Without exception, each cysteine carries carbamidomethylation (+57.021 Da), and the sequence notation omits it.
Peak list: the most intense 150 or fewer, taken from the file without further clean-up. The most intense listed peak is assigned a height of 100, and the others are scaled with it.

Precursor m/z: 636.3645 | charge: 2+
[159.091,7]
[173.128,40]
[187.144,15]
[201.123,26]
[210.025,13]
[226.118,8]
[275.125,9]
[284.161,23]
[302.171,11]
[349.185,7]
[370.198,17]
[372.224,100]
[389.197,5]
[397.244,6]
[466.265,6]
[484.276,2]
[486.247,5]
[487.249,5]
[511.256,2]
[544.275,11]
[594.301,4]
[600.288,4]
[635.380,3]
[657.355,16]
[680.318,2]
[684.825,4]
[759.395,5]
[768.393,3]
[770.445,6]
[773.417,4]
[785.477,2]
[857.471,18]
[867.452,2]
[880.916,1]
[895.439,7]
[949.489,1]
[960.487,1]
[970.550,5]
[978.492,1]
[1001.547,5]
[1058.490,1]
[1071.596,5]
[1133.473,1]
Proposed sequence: TVTLSIIGDPGAK
Match confidence: confident, 99%
Lower-ranked matches: -
Modified residues: none | Molecular formula: C56H98N14O19 | Monoisotopic mass: 1270.7133 Da | Cleavages seen: 8 of 12 | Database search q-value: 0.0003 | Protein match: LOW QUALITY PROTEIN: complement C3 (LOC106586139, A0A1S3PMF1) | Protein positions: 572-584 | Organism: Salmo salar | Observed mass: 1270.714 Da | Residues whose order the peaks leave open: T1-V2, P10-K13
Peak identities: [(173.128, "a2"), (201.123, "b2"), (226.118, "int. PGA"), (284.161, "b3-H2O"), (302.171, "b3"), (372.224, "y4"), (397.244, "b4-H2O"), (484.276, "b5-H2O"), (487.249, "y5"), (544.275, "y6"), (657.355, "y7"), (770.445, "y8"), (785.477, "b8"), (857.471, "y9"), (970.550, "y10"), (1071.596, "y11")]

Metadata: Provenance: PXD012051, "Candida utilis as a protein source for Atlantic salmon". Source species: Salmo salar. Sample details: material: blood plasma. Proteins were subjected to digestion with trypsin. Instrument used: Q Exactive.